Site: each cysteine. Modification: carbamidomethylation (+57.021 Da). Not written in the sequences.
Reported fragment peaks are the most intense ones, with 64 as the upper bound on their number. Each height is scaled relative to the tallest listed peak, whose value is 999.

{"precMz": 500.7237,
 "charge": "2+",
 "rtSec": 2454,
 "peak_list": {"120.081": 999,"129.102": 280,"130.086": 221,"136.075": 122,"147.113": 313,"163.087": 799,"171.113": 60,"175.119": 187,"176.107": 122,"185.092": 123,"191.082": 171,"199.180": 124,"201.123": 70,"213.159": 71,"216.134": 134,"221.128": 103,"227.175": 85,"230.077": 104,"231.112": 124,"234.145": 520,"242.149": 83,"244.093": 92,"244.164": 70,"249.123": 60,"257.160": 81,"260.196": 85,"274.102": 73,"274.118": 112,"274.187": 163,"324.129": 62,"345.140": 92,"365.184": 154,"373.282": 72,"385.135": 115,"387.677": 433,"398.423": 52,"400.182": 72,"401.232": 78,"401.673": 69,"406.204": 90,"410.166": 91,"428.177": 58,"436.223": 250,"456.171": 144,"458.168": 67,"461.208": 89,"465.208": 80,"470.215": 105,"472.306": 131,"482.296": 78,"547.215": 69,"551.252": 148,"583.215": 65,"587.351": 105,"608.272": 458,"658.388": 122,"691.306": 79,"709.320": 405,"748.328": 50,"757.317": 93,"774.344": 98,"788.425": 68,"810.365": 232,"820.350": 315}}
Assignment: (+43.01)-FTTGDAMSK
Probability: 99%
Could also be: none found
Modified residues: carbamylation on the N-terminus; Chemical formula: C41H65N11O16S; Theoretical neutral mass: 999.4331 Da; Share of listed intensity explained: 55%; Backbone bonds with an ion: 8 of 8; Protein match: Coactosin-like protein (COTL1, Q14019); Location: 64-72; Species: Homo sapiens; Neutral mass: 999.433 Da; Residues whose order the peaks leave open: none
Annotation: 147.11: y1; 234.15: y2; 365.18: y3; 436.22: y4; 551.25: y5; 608.27: y6; 709.32: y7; 810.37: y8; 191.08: b1; 129.10: y1-H2O; 130.09: y1-NH3; 216.13: y2-H2O; 691.31: y7-H2O; 274.12: b2-H2O; 547.22: b5-H2O; 163.09: a1; 244.09: int(GDA); 274.10: int(TGD); 345.14: int(TGDA); 120.08: F immonium

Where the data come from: Sample organism: Homo sapiens. Sample conditions: clinical group: histologically normal; time: adult; material: CD4+ T cells; extract: basic reversed-phase peptide fractionation; method: basic reversed-phase fractionation, LTQ Orbitrap Elite; fraction: 19. The protein sample was treated with trypsin for digestion. Fragmentation was done with HCD.